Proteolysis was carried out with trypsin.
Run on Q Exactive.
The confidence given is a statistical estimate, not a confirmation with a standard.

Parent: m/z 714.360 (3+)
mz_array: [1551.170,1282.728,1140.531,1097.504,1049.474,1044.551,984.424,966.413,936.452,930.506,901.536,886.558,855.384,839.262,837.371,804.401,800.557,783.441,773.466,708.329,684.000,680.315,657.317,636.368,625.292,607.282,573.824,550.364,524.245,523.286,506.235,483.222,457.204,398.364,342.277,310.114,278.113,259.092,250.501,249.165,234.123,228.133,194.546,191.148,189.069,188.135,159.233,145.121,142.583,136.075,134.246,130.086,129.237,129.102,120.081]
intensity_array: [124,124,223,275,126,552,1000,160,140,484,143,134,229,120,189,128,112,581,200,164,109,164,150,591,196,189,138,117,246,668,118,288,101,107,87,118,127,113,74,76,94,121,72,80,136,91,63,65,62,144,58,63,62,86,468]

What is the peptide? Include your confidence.
  DGHTLTTEEINFFIGGYVK (99%)

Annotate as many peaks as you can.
[(120.081, "imm(F)"), (129.102, "y1-H2O"), (130.086, "y1-NH3"), (136.075, "imm(Y)"), (228.133, "internal IN"), (259.092, "internal EE"), (278.113, "internal GGY"), (310.114, "b3"), (506.235, "b5-H2O"), (523.286, "y5"), (524.245, "b5"), (607.282, "b6-H2O"), (625.292, "b6"), (636.368, "y6"), (708.329, "b7-H2O"), (783.441, "y7"), (837.371, "b8-H2O"), (855.384, "b8"), (930.506, "y8"), (966.413, "b9-H2O"), (984.424, "b9"), (1044.551, "y9"), (1097.504, "b10")]